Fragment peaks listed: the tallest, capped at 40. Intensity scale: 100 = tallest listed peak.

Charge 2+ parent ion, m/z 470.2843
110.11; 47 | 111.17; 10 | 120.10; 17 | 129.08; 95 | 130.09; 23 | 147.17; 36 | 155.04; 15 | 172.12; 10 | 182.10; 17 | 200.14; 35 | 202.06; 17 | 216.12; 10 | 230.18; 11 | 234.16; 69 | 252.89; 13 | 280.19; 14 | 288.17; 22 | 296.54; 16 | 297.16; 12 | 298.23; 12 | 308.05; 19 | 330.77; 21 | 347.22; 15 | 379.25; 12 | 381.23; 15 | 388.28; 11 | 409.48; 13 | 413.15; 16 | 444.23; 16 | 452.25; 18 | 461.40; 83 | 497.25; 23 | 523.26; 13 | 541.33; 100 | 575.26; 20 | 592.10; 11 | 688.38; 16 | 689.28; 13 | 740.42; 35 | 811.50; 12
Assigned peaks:
m/z 147.17: y1 +K
m/z 234.16: y2 +S
m/z 347.22: y3 +I
m/z 444.23: y4 +P
m/z 541.33: y5 +P
m/z 740.42: y7 +AK
m/z 811.50: y8 +A
m/z 200.14: b2 +QA
m/z 129.08: y1-18
m/z 216.12: y2-18
m/z 182.10: b2-18
m/z 381.23: b4-18
m/z 575.26: b6-18
m/z 688.38: b7-18
m/z 172.12: a2
m/z 461.40: p-18^2
Assignment: QAAKPPISK, probability 0.99
Formula: C42H74N12O12 | Precursor error: -0.9 ppm | Intensity explained: 60% | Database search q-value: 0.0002 | Neutral mass: 938.554 Da

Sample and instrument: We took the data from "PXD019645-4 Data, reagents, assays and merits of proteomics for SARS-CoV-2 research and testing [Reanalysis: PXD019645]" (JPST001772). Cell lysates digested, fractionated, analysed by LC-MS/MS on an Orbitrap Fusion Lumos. The protease here was trypsin. Spectra were acquired on Orbitrap Fusion Lumos. Fragment m/z values are accurate only to about 0.5.